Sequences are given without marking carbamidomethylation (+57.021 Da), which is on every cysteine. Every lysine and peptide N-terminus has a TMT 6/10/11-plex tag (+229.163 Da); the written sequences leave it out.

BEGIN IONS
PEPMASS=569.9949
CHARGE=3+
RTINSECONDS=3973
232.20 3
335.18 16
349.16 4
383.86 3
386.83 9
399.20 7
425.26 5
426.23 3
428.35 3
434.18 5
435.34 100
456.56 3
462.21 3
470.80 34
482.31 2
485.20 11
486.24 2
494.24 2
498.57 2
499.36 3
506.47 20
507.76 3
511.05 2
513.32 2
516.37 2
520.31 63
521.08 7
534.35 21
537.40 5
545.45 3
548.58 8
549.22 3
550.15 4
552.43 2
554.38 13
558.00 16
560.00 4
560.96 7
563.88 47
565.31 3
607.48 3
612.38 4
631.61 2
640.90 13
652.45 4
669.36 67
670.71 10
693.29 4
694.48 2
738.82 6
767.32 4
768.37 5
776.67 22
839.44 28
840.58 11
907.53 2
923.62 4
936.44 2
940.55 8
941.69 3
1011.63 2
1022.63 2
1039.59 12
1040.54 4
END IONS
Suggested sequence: LRPASDAVPSGPVGR (firm)
Modifications: only the fixed ones; Molecular formula: C71[13C]4H127N22[15N]O22; Precursor mass error: -0.1 ppm; Bond coverage: 7 of 14; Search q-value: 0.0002; Source protein: Non-specific serine/threonine protein kinase (PAPYR_10466, A0ABQ8UD23); Protein positions: 2203-2217; Precursor neutral mass: 1706.963 Da; Residues whose order the peaks leave open: L1-R2, P3-D6, P9-S10, P12-V13, G14-R15
Ions assigned:
y2: 232.20
y7^2: 335.18
y4: 428.35
b6^2: 435.34
b7^2: 470.80
b2-NH3: 482.31
y5: 485.20
y5 iso1: 486.24
b2: 499.36
b8^2: 520.31
y6-H2O: 554.38
precursor-H2O^3: 563.88
b10^2: 612.38
b11^2: 640.90
y7: 669.36
y8: 768.37
y9: 839.44
y9 iso1: 840.58
y10-H2O: 936.44
b7: 940.55
b7 iso1: 941.69
b8: 1039.59
b8 iso1: 1040.54

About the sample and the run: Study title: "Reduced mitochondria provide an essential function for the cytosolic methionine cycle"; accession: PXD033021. Source organism: Paratrimastix pyriformis. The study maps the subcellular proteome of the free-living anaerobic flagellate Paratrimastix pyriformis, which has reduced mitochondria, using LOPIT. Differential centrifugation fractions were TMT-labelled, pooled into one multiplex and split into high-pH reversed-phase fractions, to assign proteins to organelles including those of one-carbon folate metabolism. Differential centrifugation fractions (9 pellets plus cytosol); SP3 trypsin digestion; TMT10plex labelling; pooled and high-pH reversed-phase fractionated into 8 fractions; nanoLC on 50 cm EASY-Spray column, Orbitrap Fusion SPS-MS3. Sample conditions: material: cells; tmt channels: differential centrifugation subcellular fractions (LOPIT). Proteins were cut into peptides with trypsin. Measured on Orbitrap Fusion (CID). Fragments were measured at unit resolution, so match them within 0.5 m/z.